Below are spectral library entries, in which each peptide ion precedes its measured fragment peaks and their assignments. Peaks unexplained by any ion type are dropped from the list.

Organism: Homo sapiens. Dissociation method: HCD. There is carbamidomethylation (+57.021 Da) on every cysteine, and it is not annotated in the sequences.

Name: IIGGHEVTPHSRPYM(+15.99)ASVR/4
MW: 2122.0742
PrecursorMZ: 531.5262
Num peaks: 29
110.07 592 imm. H
136.08 172 imm. Y
175.12 366 y1
199.18 999 a2
227.17 185 b2
252.11 355 int GGH
381.15 308 int GGHE
473.24 85 y12^3+
474.98 73 y17^4+
475.23 153 y17^4+ iso1
475.49 74 y17^4+ iso2
503.26 100 y18^4+
503.51 89 y18^4+ iso1
509.77 82 y9-CH4SO^2+
541.77 134 y9^2+
594.96 229 y15^3+
595.30 286 y15^3+ iso1
613.97 70 y16^3+
626.83 302 y11-CH4SO^2+
632.98 513 y17^3+
650.33 83 b18^3+
658.83 278 y11^2+
670.67 201 y18^3+
677.35 220 y12-CH4SO^2+
709.35 236 y12^2+
726.89 358 y13-CH4SO^2+
758.89 312 y13^2+
791.41 385 y14-CH4SO^2+
823.41 304 y14^2+
Conf.: 99%